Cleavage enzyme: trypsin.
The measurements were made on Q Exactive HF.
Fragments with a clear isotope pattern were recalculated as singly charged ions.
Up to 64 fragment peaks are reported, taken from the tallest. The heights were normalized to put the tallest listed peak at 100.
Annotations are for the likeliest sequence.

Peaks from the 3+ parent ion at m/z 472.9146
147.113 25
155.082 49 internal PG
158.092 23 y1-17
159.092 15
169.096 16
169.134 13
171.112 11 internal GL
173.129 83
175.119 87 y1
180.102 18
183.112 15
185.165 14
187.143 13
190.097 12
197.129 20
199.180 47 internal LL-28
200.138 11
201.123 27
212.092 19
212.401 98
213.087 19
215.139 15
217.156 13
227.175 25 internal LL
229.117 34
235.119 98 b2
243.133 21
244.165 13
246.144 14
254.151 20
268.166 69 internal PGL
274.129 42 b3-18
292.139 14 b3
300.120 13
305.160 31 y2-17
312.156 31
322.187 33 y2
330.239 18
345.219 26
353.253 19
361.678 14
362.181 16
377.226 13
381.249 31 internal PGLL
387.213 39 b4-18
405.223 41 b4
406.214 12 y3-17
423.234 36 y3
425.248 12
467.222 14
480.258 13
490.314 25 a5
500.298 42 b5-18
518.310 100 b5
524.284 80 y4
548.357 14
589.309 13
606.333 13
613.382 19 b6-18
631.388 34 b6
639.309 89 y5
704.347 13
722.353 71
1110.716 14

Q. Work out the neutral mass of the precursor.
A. 1415.722 Da, obtained as 3 × (m/z − 1.00728).

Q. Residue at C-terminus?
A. R, that is, arginine.

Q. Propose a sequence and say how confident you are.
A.
  HPGLLLM(+15.99)DTTFR (0.99)

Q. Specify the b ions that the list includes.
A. b2, b3, b4, b5 and b6.

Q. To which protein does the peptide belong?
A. Pyruvate carboxylase, mitochondrial (PC, P11498), residues 560 to 571.

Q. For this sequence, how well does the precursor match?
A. We calculate m/z 472.9150, so the error is -0.8 ppm.